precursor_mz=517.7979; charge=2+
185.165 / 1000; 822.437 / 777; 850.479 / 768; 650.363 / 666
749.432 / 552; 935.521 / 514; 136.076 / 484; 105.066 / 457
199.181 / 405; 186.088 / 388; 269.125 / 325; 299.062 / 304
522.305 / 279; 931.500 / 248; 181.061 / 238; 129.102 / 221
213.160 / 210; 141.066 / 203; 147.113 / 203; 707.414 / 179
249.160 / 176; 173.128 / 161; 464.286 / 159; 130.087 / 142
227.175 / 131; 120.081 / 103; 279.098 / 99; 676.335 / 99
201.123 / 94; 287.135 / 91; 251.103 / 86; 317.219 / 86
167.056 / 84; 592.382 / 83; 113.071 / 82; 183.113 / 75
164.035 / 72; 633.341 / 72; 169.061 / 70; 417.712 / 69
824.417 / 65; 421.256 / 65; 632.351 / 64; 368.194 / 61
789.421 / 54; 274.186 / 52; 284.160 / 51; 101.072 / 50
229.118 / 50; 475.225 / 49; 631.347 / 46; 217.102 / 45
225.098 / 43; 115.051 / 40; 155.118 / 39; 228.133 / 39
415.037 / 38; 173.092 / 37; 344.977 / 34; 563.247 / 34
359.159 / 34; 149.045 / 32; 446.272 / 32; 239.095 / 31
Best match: VLN[+0.9840]DKFGIK
Reliability: firm
Monoisotopic mass: 1033.5808 Da
Precursor error: +0.4 ppm
Matched intensity: 32%
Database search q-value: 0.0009
Species: Bacillus subtilis
Measured neutral mass: 1033.581 Da
Order not fixed by the main ion series: G7-I8
Peak labels: [(120.081, "immonium F"), (129.102, "y1-18"), (130.087, "y1-17"), (147.113, "y1"), (185.165, "a2"), (213.160, "b2"), (317.219, "y3"), (359.159, "internal N[+0.9840]DK"), (464.286, "y4"), (592.382, "y5"), (707.414, "y6"), (822.437, "y7"), (935.521, "y8")]

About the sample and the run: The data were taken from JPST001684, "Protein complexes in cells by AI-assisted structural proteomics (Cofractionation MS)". The sample comes from Bacillus subtilis subsp. subtilis str. 168. Sample conditions: strain: 168. The digestion used trypsin. Acquired on Q Exactive.